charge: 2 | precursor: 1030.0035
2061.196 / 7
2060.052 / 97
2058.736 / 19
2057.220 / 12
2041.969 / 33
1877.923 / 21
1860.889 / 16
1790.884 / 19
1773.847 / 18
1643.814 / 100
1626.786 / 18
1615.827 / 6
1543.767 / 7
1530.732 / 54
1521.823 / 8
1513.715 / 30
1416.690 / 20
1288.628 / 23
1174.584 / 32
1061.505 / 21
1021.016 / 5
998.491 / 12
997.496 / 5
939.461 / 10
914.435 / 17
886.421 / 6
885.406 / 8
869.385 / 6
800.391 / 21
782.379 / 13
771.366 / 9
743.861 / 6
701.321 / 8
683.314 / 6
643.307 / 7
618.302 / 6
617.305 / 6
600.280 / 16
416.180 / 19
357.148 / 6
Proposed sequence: DVFHTTVNFINQNLFSY [0.99]
Modifications: none
Molecular formula: C96H135N23O28
Monoisotopic mass: 2057.9847 Da
Precursor mass error: +3.8 ppm
Cleavages seen: 12 of 16
Protein's organism: Mus musculus
Measured neutral mass: 2057.992 Da
Specificity: one end was not made by the enzyme
Order not shown by the fragments: D1-T5
Fragment annotation:
1643.814 → b14
1530.732 → b13
1174.584 → b10
1513.715 → b13-NH3
1288.628 → b11
1877.923 → b16
1061.505 → b9
800.391 → b7
1416.690 → b12
1790.884 → b15
416.180 → y3
1626.786 → b14-NH3
1773.847 → b15-NH3
914.435 → b8
600.280 → b5
1860.889 → b16-NH3
782.379 → b7-H2O
998.491 → y8
939.461 → b16++
771.366 → y6
701.321 → b6
885.406 → y7
643.307 → y5
357.148 → internal NQN
1615.827 → a14
683.314 → b6-H2O

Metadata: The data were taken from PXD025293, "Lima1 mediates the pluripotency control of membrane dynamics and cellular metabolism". Sample from Mus musculus. Proximity-biotinylated lysates (1 mg) digested with LysC/trypsin; biotinylated peptides enriched with anti-biotin antibody beads; C18 Stage tips; nanoElute C18 90 min gradient; timsTOF Pro positive mode PASEF. Sample conditions: treatment: proximity-dependent biotinylation of Lima1 interactors; extract: anti-biotin antibody enrichment of biotinylated peptides. The protease used was trypsin. The mass spectrometer was timsTOF Pro. Fragment m/z values are singly charged equivalents where a charge could be assigned, and as recorded otherwise.